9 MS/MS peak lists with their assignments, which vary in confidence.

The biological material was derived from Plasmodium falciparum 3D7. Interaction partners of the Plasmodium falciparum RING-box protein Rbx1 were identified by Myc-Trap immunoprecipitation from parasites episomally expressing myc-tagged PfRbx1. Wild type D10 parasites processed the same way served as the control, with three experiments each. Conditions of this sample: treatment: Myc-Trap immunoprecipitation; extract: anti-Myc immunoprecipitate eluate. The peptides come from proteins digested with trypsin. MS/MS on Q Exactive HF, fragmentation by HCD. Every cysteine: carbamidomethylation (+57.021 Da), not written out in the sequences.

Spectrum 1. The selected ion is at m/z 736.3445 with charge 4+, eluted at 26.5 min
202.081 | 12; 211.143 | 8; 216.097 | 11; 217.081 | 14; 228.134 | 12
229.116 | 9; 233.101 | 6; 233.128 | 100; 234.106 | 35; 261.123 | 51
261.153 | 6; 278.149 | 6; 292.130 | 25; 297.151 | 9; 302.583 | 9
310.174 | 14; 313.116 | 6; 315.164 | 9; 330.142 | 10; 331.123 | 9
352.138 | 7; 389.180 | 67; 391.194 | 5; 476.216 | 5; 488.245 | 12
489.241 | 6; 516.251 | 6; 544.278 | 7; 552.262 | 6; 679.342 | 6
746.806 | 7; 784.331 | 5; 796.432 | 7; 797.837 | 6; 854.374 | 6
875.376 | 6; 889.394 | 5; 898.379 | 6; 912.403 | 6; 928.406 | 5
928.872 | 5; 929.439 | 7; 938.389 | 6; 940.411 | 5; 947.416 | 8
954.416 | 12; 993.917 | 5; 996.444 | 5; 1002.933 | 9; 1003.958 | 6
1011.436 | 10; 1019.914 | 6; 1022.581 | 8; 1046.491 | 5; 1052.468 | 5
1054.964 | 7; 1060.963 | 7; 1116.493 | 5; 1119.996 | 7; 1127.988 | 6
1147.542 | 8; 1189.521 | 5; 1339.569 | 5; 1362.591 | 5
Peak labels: none made
Possible peptides: no reliable match

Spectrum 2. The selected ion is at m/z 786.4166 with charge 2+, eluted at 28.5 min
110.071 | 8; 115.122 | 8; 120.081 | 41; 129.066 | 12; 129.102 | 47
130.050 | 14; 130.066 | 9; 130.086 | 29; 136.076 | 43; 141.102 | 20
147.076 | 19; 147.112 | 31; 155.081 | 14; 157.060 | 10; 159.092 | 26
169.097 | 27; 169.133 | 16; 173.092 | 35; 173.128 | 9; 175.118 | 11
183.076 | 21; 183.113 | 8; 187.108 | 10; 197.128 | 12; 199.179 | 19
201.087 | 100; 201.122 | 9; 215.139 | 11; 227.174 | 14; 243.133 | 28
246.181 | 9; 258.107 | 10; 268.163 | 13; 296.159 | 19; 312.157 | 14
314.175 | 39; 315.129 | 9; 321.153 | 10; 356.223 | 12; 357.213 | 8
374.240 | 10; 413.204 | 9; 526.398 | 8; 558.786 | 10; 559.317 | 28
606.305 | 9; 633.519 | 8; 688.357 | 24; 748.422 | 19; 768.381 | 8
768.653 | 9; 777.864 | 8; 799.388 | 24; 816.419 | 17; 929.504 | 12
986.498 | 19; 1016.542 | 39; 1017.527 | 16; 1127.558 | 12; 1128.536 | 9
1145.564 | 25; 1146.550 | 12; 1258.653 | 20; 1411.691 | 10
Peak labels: none made
Possible peptides: unassigned

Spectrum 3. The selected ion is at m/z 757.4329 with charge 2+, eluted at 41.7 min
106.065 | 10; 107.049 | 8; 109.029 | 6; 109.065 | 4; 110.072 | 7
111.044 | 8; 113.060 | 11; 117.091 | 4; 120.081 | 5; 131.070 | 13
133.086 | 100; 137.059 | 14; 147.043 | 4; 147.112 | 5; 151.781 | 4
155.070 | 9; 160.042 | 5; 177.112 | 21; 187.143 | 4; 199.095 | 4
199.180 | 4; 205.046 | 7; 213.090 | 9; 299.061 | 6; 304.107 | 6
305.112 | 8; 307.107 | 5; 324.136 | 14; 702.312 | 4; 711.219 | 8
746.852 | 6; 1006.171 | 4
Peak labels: none made
Possible peptides: none found

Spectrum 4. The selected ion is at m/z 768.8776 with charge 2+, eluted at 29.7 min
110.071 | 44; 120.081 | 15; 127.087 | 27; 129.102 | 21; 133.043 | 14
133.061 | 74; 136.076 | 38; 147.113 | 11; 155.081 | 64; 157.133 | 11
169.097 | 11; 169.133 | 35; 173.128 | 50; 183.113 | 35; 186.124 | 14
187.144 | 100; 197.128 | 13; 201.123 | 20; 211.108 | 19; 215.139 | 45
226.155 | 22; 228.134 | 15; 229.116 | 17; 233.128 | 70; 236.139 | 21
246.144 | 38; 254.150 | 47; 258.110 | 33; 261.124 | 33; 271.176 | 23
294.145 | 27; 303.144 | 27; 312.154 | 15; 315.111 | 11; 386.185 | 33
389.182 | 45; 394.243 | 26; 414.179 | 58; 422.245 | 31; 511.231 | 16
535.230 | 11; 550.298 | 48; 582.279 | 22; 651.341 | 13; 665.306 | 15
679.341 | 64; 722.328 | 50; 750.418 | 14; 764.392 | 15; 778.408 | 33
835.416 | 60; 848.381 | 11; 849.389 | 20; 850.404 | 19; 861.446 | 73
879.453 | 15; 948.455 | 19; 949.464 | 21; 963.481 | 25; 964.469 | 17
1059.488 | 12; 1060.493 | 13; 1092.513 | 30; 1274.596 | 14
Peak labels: none made
Possible peptides: unassigned

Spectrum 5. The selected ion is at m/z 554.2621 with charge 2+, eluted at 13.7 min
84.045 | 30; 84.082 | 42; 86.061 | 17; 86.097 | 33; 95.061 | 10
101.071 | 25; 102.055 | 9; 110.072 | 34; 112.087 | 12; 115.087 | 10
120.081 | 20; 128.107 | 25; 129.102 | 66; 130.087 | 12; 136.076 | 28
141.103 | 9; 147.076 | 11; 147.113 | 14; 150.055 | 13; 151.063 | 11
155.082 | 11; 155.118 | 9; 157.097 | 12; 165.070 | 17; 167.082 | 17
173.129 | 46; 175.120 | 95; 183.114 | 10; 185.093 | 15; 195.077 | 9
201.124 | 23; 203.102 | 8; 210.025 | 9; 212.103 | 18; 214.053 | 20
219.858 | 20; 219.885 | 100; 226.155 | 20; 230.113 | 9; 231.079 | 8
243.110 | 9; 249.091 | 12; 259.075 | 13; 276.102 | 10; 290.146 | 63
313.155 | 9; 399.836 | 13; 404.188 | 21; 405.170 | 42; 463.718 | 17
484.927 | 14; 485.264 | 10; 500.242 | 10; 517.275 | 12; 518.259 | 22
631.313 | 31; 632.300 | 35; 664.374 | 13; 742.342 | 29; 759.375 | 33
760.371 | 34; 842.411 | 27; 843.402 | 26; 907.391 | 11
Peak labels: none made
Possible peptides: no reliable match

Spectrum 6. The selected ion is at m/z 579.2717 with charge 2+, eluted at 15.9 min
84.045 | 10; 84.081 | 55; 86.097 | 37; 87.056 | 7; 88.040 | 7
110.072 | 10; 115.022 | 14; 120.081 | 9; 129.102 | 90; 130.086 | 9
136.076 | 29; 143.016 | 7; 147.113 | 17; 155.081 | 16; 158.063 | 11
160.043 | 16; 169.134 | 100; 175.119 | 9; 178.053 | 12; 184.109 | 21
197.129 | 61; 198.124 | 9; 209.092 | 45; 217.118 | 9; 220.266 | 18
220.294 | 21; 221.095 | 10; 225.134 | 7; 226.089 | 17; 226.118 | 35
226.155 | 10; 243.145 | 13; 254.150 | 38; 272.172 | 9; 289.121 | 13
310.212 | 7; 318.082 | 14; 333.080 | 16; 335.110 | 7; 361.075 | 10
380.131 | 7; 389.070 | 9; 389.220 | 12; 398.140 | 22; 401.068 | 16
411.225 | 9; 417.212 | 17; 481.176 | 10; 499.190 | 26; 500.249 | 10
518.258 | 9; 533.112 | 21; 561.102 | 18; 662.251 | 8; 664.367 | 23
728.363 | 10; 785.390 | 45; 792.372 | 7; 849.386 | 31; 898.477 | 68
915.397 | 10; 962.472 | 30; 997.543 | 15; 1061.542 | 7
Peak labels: none made
Possible peptides: no reliable match

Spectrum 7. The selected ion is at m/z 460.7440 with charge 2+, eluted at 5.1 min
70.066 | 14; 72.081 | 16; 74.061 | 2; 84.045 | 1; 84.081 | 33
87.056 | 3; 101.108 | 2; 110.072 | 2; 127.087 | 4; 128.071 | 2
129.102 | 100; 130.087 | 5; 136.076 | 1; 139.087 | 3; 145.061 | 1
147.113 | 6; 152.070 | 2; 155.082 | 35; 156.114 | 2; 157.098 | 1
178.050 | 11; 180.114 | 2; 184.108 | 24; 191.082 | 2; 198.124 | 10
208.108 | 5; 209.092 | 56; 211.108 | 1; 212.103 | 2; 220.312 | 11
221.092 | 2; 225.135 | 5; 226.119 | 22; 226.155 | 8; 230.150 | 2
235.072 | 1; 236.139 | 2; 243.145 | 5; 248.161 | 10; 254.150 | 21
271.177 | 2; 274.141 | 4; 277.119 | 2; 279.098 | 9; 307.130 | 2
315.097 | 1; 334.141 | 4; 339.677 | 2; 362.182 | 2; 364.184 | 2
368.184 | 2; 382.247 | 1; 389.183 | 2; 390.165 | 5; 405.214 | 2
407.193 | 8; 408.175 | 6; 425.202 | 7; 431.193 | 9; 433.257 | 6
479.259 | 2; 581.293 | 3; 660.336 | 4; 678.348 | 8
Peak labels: none made
Possible peptides: not identified

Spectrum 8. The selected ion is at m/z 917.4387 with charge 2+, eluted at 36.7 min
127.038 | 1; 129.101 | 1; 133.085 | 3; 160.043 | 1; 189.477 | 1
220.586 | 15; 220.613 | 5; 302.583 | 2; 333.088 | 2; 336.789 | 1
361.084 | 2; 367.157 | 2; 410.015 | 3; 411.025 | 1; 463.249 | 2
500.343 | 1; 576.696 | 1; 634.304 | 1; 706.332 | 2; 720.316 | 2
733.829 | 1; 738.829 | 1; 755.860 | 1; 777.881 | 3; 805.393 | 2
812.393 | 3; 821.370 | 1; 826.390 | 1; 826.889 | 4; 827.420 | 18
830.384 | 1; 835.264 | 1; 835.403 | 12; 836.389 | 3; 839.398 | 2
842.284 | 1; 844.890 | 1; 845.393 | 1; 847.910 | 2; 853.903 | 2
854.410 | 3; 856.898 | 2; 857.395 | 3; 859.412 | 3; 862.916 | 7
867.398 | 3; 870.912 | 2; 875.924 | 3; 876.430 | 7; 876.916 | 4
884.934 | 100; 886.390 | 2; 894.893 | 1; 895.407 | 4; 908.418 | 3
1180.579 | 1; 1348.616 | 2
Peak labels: none made
Possible peptides: unidentified

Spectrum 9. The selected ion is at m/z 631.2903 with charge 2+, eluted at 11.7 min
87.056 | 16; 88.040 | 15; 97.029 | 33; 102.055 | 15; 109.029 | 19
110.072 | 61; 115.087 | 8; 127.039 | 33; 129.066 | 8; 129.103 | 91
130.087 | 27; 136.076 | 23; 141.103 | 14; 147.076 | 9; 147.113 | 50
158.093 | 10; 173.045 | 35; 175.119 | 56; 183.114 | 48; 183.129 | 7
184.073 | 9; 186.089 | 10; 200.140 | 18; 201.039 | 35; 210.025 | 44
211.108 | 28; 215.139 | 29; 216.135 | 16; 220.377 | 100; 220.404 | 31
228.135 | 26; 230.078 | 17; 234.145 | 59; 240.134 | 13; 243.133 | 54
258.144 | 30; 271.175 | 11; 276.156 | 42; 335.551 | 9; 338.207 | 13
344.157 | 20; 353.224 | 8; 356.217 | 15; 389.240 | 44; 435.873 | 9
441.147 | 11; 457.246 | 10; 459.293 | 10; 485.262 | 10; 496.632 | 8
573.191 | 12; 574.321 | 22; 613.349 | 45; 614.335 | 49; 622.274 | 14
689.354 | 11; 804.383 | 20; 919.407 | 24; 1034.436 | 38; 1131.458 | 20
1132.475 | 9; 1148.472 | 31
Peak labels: 87.056 imm. N; 88.040 imm. D; 129.103 y1-H2O; 130.087 y1-NH3; 147.113 y1; 200.140 a2; 211.108 b2-NH3; 216.135 y2-H2O; 228.135 b2; 234.145 y2; 622.274 precursor-H2O++; 689.354 y6; 804.383 y7; 919.407 y8; 1034.436 y9; 1131.458 y10-NH3; 1148.472 y10
Possible peptides:
1. INDDDNNNISK | 90%
PTMs: none
Error: +6.2 ppm
Share of listed intensity explained: 31%
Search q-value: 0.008
Protein's organism: Plasmodium falciparum